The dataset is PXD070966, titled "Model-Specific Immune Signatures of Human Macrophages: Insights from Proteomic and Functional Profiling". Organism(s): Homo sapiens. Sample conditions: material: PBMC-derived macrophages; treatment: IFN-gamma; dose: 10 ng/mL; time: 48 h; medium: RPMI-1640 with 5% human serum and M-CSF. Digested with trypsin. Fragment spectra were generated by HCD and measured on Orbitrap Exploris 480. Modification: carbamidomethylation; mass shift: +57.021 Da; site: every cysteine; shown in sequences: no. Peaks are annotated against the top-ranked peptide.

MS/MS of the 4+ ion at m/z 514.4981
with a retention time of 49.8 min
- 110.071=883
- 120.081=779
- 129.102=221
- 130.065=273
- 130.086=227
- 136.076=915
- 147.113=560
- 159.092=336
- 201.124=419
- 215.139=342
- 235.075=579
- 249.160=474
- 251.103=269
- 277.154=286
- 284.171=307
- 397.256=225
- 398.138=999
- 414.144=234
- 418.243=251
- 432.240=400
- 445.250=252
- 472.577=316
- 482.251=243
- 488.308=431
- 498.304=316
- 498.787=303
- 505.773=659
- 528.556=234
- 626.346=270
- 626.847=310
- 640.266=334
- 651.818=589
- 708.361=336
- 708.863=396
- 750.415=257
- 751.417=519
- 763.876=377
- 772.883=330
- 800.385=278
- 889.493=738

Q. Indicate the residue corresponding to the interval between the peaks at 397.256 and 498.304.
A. The gap is 101.048, which matches threonine (T), residue mass 101.048.

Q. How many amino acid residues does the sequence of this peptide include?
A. 16 residues.

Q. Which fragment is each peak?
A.
147.113	y1 +K
284.171	y2 +H
397.256	y3 +L
498.304	y4 +T
889.493	y7 +PFF
445.250	y7^2
651.818	y10^2 +M[Oxidation]EH
708.361	y11^2 +L
472.577	y11^3
772.883	y12^2 +E
235.075	b2 +M[Oxidation]S
398.138	b3 +Y
640.266	b5 +LE
129.102	y1-H2O
130.086	y1-NH3
763.876	y12-H2O^2
215.139	int TL
249.160	int YL-CO
251.103	int SY
277.154	int YL
414.144	int M[Oxidation]EH
110.071	imm(H)
120.081	imm(F)
136.076	imm(Y)
708.863	y11^2 isotope

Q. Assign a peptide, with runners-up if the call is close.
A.
1) M[Oxidation]SYLELM[Oxidation]EHPFFTLHK (0.99)

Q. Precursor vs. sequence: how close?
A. The calculated m/z is 514.4983, so the error is -0.4 ppm.